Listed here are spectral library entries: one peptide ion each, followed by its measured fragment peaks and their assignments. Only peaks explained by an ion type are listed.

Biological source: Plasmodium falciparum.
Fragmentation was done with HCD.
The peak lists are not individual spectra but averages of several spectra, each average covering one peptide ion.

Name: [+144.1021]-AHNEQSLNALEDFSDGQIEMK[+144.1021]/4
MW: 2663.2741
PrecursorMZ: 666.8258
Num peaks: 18
101.072 10 Imm-Q
102.056 18 Imm-E
110.072 19 Imm-H
145.109 20 intact tag
291.217 100 y1
301.116 8 internal DGQ
362.681 7 b5 2+
397.193 14 b6-H2O 2+
406.198 12 b6 2+
422.259 34 y2
519.762 29 b8 2+
533.292 15 y3-H2O
551.302 31 y3
555.281 44 b9 2+
596.294 7 b4
664.388 16 y4
724.356 7 b5
733.859 10 b12 2+
Estimated probability: 0.99

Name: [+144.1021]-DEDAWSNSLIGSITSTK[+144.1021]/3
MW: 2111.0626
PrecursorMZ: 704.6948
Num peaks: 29
145.109 27 intact tag
159.092 23 Imm-W
173.129 14 internal SL-CO
184.072 11 internal SN-H2O
201.124 13 internal SL
202.083 18 internal SN
240.135 13 internal IGS-H2O
258.146 10 internal IGS
260.138 7 b1
291.216 100 y1
392.265 45 y2
479.298 56 y3
504.209 37 b3
575.246 73 b4
580.346 94 y4
693.431 14 y5
733.332 14 a5
761.328 38 b5
780.464 16 y6
819.477 10 y7-H2O
830.349 14 b6-H2O
837.485 67 y7
848.360 18 b6
950.571 24 y8
962.403 14 b7
1031.425 32 b8-H2O
1049.436 28 b8
1144.509 12 b9-H2O
1162.519 9 b9
Estimated probability: 0.99

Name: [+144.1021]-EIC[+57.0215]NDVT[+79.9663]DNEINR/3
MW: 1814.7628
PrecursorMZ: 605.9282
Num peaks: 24
102.055 21 Imm-E
133.044 16 Imm-C(cam)
145.109 24 intact tag
175.120 30 y1
200.140 16 internal IN-CO
216.099 15 internal NE-CO
226.083 13 internal NE-H2O
228.135 11 internal IN
230.078 18 internal ND
244.094 32 internal NE
246.158 11 a1
272.136 16 y2-NH3
274.153 39 b1
289.163 28 y2
387.238 50 b2
402.247 55 y3
531.290 31 y4
547.268 26 b3
645.333 58 y5
661.311 27 b4
760.363 29 y6
776.340 100 b5
843.399 70 y7-H3PO4
942.468 13 y8-H3PO4
Estimated probability: 0.99

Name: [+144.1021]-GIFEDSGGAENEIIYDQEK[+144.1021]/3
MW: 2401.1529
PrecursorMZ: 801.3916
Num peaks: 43
129.066 6 internal GA
136.076 45 Imm-Y
145.108 23 intact tag
201.087 7 internal AE
202.082 5 internal SGG
202.130 10 b1
216.098 10 internal EN-CO
217.082 7 internal ED-CO
226.083 32 internal EN-H2O
227.066 5 internal ED-H2O
244.093 37 internal EN
245.077 6 internal ED
258.108 5 internal QE
287.220 11 a2
291.215 100 y1
315.215 22 b2
355.125 6 internal ENE-H2O
357.176 6 internal NEI
373.135 8 internal ENE
402.247 18 y2-H2O
420.258 34 y2
434.289 10 a3
462.284 25 b3
530.307 14 y3-H2O
531.290 38 y3-NH3
548.317 33 y3
591.328 28 b4
663.344 40 y4
706.354 42 b5
775.375 6 b6-H2O
808.398 6 y5-H2O
826.408 68 y5
832.396 6 b7-H2O
850.407 12 b7
889.416 6 b8-H2O
907.429 44 b8
939.491 44 y6
950.468 6 a9
978.466 28 b9
1052.575 10 y7
1107.507 24 b10
1221.551 9 b11
1350.594 14 b12
Estimated probability: 0.99